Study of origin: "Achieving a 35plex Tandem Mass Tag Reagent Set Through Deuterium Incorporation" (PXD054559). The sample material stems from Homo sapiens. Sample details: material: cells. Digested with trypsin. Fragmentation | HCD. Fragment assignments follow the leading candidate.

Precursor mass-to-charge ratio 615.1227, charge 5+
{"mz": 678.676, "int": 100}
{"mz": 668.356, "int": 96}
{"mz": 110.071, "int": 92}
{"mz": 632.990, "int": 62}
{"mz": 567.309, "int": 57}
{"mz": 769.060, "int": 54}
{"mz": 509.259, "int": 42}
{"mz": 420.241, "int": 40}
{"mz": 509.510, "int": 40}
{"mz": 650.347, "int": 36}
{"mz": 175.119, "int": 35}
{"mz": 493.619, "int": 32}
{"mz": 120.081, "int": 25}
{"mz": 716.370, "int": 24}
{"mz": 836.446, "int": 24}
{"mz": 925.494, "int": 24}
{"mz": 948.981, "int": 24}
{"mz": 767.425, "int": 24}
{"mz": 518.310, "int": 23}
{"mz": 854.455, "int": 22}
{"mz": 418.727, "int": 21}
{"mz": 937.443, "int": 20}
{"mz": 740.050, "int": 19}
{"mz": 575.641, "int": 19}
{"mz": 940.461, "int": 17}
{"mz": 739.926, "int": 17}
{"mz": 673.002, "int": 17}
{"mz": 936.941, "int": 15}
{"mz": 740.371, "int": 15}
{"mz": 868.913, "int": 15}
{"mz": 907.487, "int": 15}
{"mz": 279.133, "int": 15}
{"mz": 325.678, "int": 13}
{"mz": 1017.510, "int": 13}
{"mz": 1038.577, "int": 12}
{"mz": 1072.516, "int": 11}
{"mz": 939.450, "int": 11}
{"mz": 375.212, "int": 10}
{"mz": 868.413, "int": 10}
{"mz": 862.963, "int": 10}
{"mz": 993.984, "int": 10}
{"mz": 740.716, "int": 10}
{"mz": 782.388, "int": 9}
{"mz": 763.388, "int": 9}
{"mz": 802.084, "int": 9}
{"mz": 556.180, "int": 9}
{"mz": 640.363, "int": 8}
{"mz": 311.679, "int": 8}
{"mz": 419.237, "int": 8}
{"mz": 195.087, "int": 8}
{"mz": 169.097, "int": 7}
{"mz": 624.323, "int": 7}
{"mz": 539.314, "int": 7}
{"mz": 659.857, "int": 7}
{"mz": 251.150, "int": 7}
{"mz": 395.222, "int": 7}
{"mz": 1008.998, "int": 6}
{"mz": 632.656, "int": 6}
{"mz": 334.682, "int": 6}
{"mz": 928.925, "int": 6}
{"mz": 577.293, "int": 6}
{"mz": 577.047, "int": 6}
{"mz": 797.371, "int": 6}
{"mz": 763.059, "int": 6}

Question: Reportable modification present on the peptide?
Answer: Yes, the following: a TMTpro tag on the N-terminus and a TMTpro tag on K14.

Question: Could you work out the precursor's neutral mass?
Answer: Result 3070.577 Da; calc: (m/z − 1.00728) × 5.

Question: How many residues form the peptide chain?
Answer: Its length is 21 residues.

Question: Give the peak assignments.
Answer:
- y1 +R, 175.119
- y4 +VIM, 518.310
- y6++ +RD, 395.222
- y9++ +QK(+304.21)E, 739.926
- y9+++, 493.619
- y11++ +MD, 862.963
- y11+++, 575.641
- y13++ +GD, 948.981
- y13+++, 632.990
- y14++ +H, 1017.510
- y14+++, 678.676
- y15+++ +L, 716.370
- y16+++ +A, 740.050
- y17+++ +S, 769.060
- y18+++ +V, 802.084
- b1 +(+304.21)-D, 420.241
- b2 +F, 567.309
- b3 +T, 668.356
- b4 +V, 767.425
- b5 +S, 854.455
- b6 +A, 925.494
- b7 +L, 1038.577
- b12++, 797.371
- y13-NH3++, 940.461
- y14-NH3++, 1008.998
- b3-H2O, 650.347
- b5-H2O, 836.446
- b6-H2O, 907.487
- a2, 539.314
- a3, 640.363
- int HG, 195.087
- int LH, 251.150
- immonium H, 110.071
- immonium F, 120.081

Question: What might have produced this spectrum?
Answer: (+304.21)-DFTVSALHGDMDQK(+304.21)ERDVIMR
Estimated confidence: 99%

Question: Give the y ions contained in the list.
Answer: y1, y4, y6, y9, y11, y13, y14, y15, y16, y17 and y18.

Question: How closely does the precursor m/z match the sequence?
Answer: Calculated m/z 615.1238 implies an error of -1.8 ppm.